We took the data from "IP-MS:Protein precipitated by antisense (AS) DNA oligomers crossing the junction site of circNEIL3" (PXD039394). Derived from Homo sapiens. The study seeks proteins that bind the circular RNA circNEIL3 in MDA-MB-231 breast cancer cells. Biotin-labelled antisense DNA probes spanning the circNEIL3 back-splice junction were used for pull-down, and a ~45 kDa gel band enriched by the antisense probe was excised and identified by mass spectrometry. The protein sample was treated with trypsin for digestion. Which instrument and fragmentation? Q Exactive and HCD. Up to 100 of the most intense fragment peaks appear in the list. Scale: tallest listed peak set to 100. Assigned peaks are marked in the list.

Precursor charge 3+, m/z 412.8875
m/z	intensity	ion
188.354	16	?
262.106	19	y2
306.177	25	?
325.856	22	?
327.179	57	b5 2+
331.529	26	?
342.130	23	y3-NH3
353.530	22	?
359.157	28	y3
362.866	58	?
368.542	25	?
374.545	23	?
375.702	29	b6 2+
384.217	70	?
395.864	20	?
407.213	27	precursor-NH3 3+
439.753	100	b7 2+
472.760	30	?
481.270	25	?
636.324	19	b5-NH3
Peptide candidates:
* RRPENPKPQD [85%]
Elemental formula: C51H85N19O17; Error: +2.9 ppm; Intensity explained: 46%; Bonds covered: 4 of 9; Protein's organism: Homo sapiens; Observed mass: 1235.641 Da; Order taken from the database: R1-N5, Q9-D10